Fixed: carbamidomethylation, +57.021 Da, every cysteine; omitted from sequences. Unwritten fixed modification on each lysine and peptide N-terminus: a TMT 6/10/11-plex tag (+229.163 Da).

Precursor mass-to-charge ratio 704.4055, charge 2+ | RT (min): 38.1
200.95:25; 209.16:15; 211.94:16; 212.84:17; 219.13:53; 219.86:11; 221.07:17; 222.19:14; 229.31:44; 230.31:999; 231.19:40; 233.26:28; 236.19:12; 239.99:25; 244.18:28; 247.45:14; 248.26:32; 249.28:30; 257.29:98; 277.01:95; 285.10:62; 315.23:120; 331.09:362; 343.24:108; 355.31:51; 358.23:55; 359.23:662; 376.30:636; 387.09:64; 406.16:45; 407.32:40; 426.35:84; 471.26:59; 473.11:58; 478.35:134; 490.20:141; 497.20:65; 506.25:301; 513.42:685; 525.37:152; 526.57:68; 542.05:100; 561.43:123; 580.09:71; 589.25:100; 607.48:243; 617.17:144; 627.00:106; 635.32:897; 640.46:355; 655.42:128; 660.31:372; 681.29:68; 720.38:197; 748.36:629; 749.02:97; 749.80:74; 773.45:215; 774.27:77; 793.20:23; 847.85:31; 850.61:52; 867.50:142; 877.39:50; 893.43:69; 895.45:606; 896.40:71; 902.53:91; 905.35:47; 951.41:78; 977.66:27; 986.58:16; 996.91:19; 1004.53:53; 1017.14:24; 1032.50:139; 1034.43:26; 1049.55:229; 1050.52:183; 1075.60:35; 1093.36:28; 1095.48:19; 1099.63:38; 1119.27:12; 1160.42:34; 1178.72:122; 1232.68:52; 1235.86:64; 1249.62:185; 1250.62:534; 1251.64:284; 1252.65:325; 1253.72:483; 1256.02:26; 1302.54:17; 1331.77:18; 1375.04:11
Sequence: EFELFHK (confidence 99%)
Mods: only the fixed ones | Mass error: +0.0 ppm | Cleavages seen: 6 of 6 | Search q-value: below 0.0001 | Protein match: Sucrase-isomaltase, intestinal (Mgam, A0A571BF69) | Species: Mus musculus | Neutral mass: 1406.796 Da | Residues the ladder does not order: none
Annotation:
635.32 b3
513.42 y2
359.23 b1
376.30 y1
748.36 b4
895.45 b5
660.31 y3
331.09 a1
506.25 b2
1049.55 y6
773.45 y4
720.38 a4
1050.52 y6 iso1
525.37 y6++
617.17 b3-H2O
867.50 a5
1032.50 b6
478.35 a2
902.53 y5
774.27 y4 iso1
896.40 b5 iso1
358.23 y1-H2O
1004.53 a6
877.39 b5-H2O

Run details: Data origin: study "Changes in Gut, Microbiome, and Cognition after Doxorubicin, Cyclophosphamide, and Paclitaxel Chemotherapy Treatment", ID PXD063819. Species of origin: Mus musculus. Proteolytic enzyme: trypsin. The measurements were made on Orbitrap Eclipse. Fragment tolerance: 0.5 m/z.